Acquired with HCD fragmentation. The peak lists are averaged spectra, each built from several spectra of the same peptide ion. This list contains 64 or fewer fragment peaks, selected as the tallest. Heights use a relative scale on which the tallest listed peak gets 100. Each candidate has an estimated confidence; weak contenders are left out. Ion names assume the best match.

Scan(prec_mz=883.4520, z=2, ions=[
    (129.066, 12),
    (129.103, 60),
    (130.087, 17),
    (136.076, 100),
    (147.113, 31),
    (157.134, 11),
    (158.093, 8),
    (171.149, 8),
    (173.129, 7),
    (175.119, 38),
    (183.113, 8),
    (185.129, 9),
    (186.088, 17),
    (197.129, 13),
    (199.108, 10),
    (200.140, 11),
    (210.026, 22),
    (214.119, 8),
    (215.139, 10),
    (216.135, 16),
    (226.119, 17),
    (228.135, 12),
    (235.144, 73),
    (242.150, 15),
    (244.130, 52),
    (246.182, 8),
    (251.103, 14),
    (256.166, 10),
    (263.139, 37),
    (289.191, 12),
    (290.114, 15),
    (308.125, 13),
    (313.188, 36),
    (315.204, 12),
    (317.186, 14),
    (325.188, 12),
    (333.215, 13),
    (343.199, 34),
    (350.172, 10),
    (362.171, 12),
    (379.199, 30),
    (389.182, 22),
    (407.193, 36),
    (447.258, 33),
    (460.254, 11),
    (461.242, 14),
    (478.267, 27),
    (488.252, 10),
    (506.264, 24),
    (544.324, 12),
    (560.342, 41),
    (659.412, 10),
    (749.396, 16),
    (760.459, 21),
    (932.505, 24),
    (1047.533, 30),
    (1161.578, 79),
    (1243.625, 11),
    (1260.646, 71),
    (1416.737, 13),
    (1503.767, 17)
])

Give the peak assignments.
y1-H2O 129.103, y1-NH3 130.087, Imm-Y 136.076, y1 147.113, int. LN-CO 200.140, int. VN 214.119, int. SGV-H2O 226.119, int. LN 228.135, a2 235.144, int. SGV 244.130, y2 246.182, int. YS 251.103, int. GVV 256.166, b2 263.139, int. YSG-H2O 290.114, int. YSG 308.125, int. VVN 313.188, y3-H2O 315.204, y3 333.215, int. SGVV 343.199, b3 350.172, a4 379.199, b4-H2O 389.182, b4 407.193, y4 447.258, a5 478.267, b5-H2O 488.252, b5 506.264, y5 560.342, y6 659.412, y7 760.459, y9 932.505, y10 1047.533, y11 1161.578, y12-NH3 1243.625, y12 1260.646, y14 1416.737, y15 1503.767

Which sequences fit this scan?
- VYSGVVNS(+27.99)GDTVLNSVK | 99%

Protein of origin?
Elongation factor G (fusA, P0A6M8), residues 338 to 354.

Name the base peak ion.
mz=136.076; ion=Imm-Y; description=the immonium ion of tyrosine